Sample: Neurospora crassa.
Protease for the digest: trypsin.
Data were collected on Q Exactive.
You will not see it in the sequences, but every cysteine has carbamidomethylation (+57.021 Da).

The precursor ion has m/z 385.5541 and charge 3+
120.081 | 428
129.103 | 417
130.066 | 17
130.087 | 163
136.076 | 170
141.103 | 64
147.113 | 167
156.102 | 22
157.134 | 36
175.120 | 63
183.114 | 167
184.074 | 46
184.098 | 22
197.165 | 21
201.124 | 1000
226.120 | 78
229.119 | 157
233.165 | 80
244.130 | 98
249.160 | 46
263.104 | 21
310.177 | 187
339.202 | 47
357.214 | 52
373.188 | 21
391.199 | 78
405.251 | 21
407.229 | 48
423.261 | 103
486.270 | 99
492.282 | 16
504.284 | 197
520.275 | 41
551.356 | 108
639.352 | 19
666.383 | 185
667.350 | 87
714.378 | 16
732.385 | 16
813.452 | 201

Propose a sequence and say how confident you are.
LDLFDKLYK
Reliability: confident, 99%

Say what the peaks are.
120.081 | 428 Imm-F
129.103 | 417 y1-H2O
130.066 | 17 ?
130.087 | 163 y1-NH3
136.076 | 170 Imm-Y
141.103 | 64 ?
147.113 | 167 y1
156.102 | 22 ?
157.134 | 36 ?
175.120 | 63 ?
183.114 | 167 ?
184.074 | 46 ?
184.098 | 22 ?
197.165 | 21 ?
201.124 | 1000 a2
226.120 | 78 ?
229.119 | 157 b2
233.165 | 80 ?
244.130 | 98 int(DK)
249.160 | 46 ?
263.104 | 21 int(FD)
310.177 | 187 y2
339.202 | 47 ?
357.214 | 52 int(DKL)
373.188 | 21 ?
391.199 | 78 int(FDK)
405.251 | 21 y3-H2O
407.229 | 48 y6^2
423.261 | 103 y3
486.270 | 99 ?
492.282 | 16 ?
504.284 | 197 int(LFDK)
520.275 | 41 int(DKLY)
551.356 | 108 y4
639.352 | 19 ?
666.383 | 185 y5
667.350 | 87 ?
714.378 | 16 b6-H2O
732.385 | 16 ?
813.452 | 201 y6

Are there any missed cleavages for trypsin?
1 (after K6).

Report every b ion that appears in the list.
b2.

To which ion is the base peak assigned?
That peak, m/z 201.124, is a2: the first 2 residues (LD), charge 1+, minus CO.

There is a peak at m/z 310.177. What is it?
m/z 310.177 is labelled y2, which refers to the last 2 residues (YK), charge 1+.